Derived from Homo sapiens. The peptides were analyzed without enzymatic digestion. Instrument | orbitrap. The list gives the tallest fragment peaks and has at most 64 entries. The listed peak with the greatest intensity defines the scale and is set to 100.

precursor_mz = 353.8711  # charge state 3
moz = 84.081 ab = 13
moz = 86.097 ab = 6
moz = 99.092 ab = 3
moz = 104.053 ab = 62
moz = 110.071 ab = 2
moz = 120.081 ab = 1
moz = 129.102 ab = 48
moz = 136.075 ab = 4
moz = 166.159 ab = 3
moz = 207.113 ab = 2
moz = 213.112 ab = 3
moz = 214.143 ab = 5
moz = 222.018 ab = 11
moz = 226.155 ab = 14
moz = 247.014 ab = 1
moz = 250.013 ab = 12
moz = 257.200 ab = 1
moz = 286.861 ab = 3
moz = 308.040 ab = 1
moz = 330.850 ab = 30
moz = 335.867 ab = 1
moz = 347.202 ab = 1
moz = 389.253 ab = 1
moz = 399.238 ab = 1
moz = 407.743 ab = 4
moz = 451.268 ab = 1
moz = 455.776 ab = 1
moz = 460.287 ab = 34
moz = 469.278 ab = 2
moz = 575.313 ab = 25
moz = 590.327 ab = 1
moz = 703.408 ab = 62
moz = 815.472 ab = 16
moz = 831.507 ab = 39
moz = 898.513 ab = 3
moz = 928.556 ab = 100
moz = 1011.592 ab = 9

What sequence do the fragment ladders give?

Given a precursor m/z of 353.8711 and a charge of 3+, the neutral mass equals 1058.591 Da.

Reading from the C-terminal end, the y series starts at water plus a proton (19.018):
y? 389.253: +370.235 = residues left unassigned
y? 460.287: +71.034 = A
y? 575.313: +115.026 = D
y? 703.408: +128.095 = K
y? 831.507: +128.099 = K
y? 928.556: +97.049 = P
Taking the last y ion from MH+ leaves 131.04 = M

Together the steps give MPKKDA{370.235}, with each open stretch written as its mass.

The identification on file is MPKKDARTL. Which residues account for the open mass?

370.235: RTL, 370.233 by calculation
Peptide mass: 1058.591 Da (calculated).

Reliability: 99%
Peak labels: 389.253 y3; 460.287 y4; 575.313 y5; 703.408 y6; 831.507 y7; 928.556 y8; 407.743 y7-NH3²⁺; 455.776 y8-H2O²⁺; 226.155 int PK; 469.278 int PKKD; 84.081 imm(K-NH3); 86.097 imm(L/I); 104.053 imm(M)